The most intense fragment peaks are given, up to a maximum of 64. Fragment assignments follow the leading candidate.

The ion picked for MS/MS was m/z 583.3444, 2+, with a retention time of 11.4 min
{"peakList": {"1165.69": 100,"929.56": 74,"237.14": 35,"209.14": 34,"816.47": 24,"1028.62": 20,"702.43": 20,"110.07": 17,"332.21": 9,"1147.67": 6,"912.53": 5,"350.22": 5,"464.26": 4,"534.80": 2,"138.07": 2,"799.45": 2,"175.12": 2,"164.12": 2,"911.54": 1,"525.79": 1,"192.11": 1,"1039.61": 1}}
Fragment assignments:
| m/z | ion |
|---|---|
| 175.12 | y1 +R |
| 702.43 | y6 |
| 816.47 | y7 +N |
| 929.56 | y8 +I |
| 1028.62 | y9 +V |
| 237.14 | b2 +HV |
| 350.22 | b3 +I |
| 464.26 | b4 +N |
| 799.45 | y7-NH3 |
| 911.54 | y8-H2O |
| 912.53 | y8-NH3 |
| 332.21 | b3-H2O |
| 209.14 | a2 |
| 1165.69 | p |
| 110.07 | Imm-H |
Proposed sequence: HVINPSKKSR
ID confidence: confident
Formula: C50H88N18O14; Calculated monoisotopic mass: 1164.6727 Da; Cleavages seen: 5 of 9; From protein: E3 ubiquitin-protein ligase ARIH1 (ARIH1, Q9Y4X5); Order taken from the database: P5-S9

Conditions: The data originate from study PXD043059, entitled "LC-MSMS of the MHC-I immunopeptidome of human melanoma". Sample origin: Homo sapiens. Recorded for this sample: extract: MHC class I immunoprecipitated peptides. The spectra come from peptides that were not subjected to protease digestion. Instrument = orbitrap.